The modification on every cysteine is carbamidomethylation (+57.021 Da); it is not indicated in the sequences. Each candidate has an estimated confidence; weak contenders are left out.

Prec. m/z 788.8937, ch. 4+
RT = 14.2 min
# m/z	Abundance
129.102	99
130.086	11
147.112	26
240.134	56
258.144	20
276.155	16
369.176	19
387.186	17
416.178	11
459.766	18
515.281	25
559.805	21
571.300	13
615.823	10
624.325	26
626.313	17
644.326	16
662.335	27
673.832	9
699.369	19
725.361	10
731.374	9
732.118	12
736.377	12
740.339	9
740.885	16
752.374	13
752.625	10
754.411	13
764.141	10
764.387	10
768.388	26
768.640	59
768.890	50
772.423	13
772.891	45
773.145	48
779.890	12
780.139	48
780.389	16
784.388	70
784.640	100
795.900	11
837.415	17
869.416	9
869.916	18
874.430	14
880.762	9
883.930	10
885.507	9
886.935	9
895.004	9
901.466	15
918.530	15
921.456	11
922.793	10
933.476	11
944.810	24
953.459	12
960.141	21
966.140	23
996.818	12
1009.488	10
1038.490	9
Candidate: EKEKEKKEEEKM(ox)EVDEAEKKEEKEK
Match confidence: 0.99
PTMs: oxidation on M12 | Chemical formula: C131H222N34O53S | Monoisotopic mass: 3151.5442 Da | Matched intensity: 57% | Backbone bonds with an ion: 14 of 24 | From protein: 26S proteasome non-ATPase regulatory subunit 1 (PSMD1, Q99460) | Species: Homo sapiens | Measured neutral mass: 3151.546 Da | Residues the ladder does not order: E1-K2, K7-K11, V14-D15, A17-E18, E21-K23
Annotation:
129.102 → y1-H2O
130.086 → y1-NH3
147.112 → y1
240.134 → b2-H2O
258.144 → b2
276.155 → y2
369.176 → b3-H2O
387.186 → b3
459.766 → y7++
515.281 → b4
559.805 → y9++
624.325 → y10++
626.313 → b5-H2O
644.326 → b5
662.335 → y5
699.369 → b11-H2O++
731.374 → y12++
754.411 → b6-H2O
772.423 → b6
772.891 → b12-H2O++
784.388 → precursor-H2O++++
784.640 → precursor-NH3++++
795.900 → y13++
837.415 → b13-H2O++
869.416 → y14++
869.916 → y14++ iso1
886.935 → b14-H2O++
918.530 → y7
922.793 → y22+++
953.459 → b15++

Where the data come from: The specimen is from Homo sapiens. Conditions of this sample: clinical group: histologically normal; time: fetal; material: heart; extract: basic reversed-phase peptide fractionation; method: basic reversed-phase fractionation, LTQ Orbitrap Elite; fraction: 21. Proteolysis: trypsin. Fragmentation type: HCD.